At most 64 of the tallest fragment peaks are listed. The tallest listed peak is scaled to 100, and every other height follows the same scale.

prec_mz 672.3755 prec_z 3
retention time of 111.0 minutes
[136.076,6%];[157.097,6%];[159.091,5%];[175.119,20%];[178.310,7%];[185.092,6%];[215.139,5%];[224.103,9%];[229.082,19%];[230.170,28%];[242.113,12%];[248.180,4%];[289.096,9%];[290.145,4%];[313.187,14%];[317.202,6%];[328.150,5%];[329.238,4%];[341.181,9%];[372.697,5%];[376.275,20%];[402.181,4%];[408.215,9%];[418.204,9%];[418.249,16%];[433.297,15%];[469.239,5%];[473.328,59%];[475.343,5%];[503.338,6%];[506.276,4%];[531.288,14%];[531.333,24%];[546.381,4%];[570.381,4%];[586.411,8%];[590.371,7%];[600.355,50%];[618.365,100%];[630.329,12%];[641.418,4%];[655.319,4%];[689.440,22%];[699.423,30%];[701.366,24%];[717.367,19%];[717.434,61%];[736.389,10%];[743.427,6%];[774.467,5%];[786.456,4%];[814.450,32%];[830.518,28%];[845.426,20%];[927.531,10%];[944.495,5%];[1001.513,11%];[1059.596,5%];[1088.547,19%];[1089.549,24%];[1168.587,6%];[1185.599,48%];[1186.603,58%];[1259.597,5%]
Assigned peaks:
175.119	y1+ +R
290.145	y2+ +D
418.204	y3+ +Q
531.288	y4+ +I
717.367	y5+ +W
845.426	y6+ +Q
944.495	y7+ +V
1001.513	y8+ +G
1088.547	y9+ +S
1185.599	y10+ +P
317.202	b1+ +[TMT6plex]-S
418.249	b2+ +T
531.333	b3+ +L
618.365	b4+ +S
717.434	b5+ +V
830.518	b6+ +I
600.355	b4-H2O+
699.423	b5-H2O+
503.338	a3+
590.371	a4+
689.440	a5+
157.097	GV internal
185.092	PS internal
215.139	TL internal
224.103	PSG-H2O internal
242.113	PSG internal
341.181	PSGV internal
469.239	PSGVQ internal
655.319	PSGVQW internal
159.091	imm(W)
230.170	intact tag
1089.549	y9+ iso1
1186.603	y10+ iso1
Call: [TMT6plex]-STLSVIPSGVQWIQDR
Confidence in the match: 99%
Competing matches: nothing close
Modified residues: a TMT 6/10/11-plex tag on the N-terminus; Formula: C87[13C]4H148N23[15N]O27; Precursor error: -0.2 ppm; Intensity explained: 68%; Bond coverage: 15 of 15; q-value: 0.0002; Source protein: Sulfide:quinone oxidoreductase, mitochondrial (Sqor, Q9R112)

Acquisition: Organism of origin: Mus musculus. The sample: material: jejunal tissue. Proteins were proteolysed with trypsin. Fragment spectra were generated by HCD and measured on Orbitrap Fusion Lumos.